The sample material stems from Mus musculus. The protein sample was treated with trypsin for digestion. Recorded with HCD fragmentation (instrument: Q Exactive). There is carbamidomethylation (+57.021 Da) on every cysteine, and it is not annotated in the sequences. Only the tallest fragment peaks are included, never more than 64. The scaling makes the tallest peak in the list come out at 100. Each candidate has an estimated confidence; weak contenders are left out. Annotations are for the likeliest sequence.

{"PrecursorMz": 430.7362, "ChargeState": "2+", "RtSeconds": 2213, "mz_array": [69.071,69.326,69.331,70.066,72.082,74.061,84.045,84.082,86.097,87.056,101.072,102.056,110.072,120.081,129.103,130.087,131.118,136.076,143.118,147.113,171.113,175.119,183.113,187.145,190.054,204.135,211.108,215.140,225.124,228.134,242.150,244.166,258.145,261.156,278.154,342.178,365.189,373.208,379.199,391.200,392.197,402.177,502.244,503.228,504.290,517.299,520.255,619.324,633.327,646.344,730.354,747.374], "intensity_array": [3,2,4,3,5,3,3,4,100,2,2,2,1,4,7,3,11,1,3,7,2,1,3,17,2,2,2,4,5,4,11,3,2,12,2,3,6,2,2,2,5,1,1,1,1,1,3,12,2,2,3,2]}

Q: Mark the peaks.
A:
m/z 147.113: y1
m/z 278.154: y2
m/z 392.197: y3
m/z 520.255: y4
m/z 619.324: y5
m/z 242.150: b2
m/z 129.103: y1-H2O
m/z 130.087: y1-NH3
m/z 502.244: y4-H2O
m/z 503.228: y4-NH3
m/z 730.354: y6-NH3
m/z 225.124: b2-NH3
m/z 228.134: int(QV)
m/z 342.178: int(VQN)
m/z 72.082: V immonium
m/z 84.045: Q-NH3 immonium
m/z 84.082: K-NH3 immonium
m/z 86.097: L/I immonium
m/z 87.056: N immonium
m/z 101.072: Q immonium

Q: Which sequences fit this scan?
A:
1) IQVQNMK, near certain, 99%

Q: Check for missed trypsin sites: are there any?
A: Count: 0.

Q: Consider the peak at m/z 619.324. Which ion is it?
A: Ion y5 is the peak at m/z 619.324: the last 5 residues (VQNMK), charge 1+.